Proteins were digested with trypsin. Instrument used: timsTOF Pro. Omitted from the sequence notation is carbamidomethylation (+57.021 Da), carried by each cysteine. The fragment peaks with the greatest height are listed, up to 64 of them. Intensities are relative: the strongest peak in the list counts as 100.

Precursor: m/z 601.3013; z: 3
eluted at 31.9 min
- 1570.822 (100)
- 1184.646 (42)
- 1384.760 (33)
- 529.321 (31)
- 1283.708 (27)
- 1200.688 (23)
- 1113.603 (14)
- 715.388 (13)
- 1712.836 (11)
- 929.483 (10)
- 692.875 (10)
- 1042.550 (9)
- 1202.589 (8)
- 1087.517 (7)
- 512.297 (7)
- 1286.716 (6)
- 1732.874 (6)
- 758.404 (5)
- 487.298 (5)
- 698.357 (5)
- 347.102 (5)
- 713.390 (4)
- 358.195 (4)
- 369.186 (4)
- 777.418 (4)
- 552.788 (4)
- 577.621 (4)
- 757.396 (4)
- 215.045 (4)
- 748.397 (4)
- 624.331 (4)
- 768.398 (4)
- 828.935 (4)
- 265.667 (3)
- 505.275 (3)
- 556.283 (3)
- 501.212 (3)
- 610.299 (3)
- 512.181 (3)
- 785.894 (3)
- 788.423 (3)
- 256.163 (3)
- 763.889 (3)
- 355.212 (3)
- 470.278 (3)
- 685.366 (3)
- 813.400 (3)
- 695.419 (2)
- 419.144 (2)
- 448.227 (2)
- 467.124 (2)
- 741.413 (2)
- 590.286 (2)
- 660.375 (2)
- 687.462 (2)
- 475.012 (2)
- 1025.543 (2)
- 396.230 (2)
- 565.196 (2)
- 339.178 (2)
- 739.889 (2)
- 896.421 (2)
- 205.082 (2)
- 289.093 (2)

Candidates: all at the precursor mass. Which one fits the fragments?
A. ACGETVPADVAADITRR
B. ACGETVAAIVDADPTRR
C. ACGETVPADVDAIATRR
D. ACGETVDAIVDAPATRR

Result: B, ACGETVAAIVDADPTRR.

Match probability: 99%
Assignments: 529.321 is y(4), 715.388 is y(6), 358.195 is y(6)++, 929.483 is y(8), 1042.550 is y(9), 1113.603 is y(10), 1184.646 is y(11), 1283.708 is y(12), 1384.760 is y(13), 692.875 is y(13)++, 757.396 is y(14)++, 505.275 is y(14)+++, 1570.822 is y(15), 577.621 is y(16)+++, 289.093 is b(3), 1087.517 is b(11), 512.297 is y(4)-NH3, 256.163 is y(4)-H2O++, 698.357 is y(6)-NH3, 813.400 is y(7)-NH3, 1025.543 is y(9)-NH3, 748.397 is y(14)-H2O++, 1712.836 is y(16)-H2O, 347.102 is internal CGE, 355.212 is internal PTR